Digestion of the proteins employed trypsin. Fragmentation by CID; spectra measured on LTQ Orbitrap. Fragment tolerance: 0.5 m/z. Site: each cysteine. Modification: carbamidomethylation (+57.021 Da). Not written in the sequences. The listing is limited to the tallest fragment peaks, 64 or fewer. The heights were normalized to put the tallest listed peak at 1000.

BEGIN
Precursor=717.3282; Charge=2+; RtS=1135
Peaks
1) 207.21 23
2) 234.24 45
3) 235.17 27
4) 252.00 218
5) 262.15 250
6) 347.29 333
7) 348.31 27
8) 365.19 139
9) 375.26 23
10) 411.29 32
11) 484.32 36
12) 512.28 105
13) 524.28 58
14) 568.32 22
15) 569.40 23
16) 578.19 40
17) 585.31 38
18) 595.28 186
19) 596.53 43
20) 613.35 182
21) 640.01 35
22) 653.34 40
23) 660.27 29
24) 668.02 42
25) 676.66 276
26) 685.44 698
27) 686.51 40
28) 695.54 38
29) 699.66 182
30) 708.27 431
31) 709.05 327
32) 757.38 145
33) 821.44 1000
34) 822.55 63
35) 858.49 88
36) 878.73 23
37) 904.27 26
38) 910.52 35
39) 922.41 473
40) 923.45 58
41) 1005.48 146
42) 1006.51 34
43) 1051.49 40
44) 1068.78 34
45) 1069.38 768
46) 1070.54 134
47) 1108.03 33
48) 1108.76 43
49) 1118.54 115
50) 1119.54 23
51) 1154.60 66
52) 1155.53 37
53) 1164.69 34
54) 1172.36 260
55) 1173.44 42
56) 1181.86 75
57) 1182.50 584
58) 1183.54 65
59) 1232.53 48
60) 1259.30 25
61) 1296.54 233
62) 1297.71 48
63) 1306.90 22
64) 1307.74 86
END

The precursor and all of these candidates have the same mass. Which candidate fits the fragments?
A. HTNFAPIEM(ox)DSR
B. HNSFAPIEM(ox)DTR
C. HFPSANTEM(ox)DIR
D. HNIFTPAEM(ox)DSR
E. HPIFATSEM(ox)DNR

Answer D: HNIFTPAEM(ox)DSR. Matching the b and y ions to the spectrum gives 8 for A, 4 for B, 2 for C, 16 for D and 4 for E.

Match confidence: 99%
Fragment ions: b_2-H2O = 234.24; b_2 = 252.00; y_2 = 262.15; b_3 = 365.19; y_7^2 = 411.29; a_4 = 484.32; b_4 = 512.28; y_4 = 524.28; a_5 = 585.31; b_5-H2O = 595.28; b_5 = 613.35; y_5 = 653.34; parent-H2O^2 = 708.27; y_7 = 821.44; y_7 13C = 822.55; b_8 = 910.52; y_8 = 922.41; y_8 13C = 923.45; y_9-H2O = 1051.49; y_9 = 1069.38; y_9 13C = 1070.54; b_10-H2O = 1154.60; b_10 = 1172.36; b_10 13C = 1173.44; y_10 = 1182.50; y_10 13C = 1183.54; y_11 = 1296.54; y_11 13C = 1297.71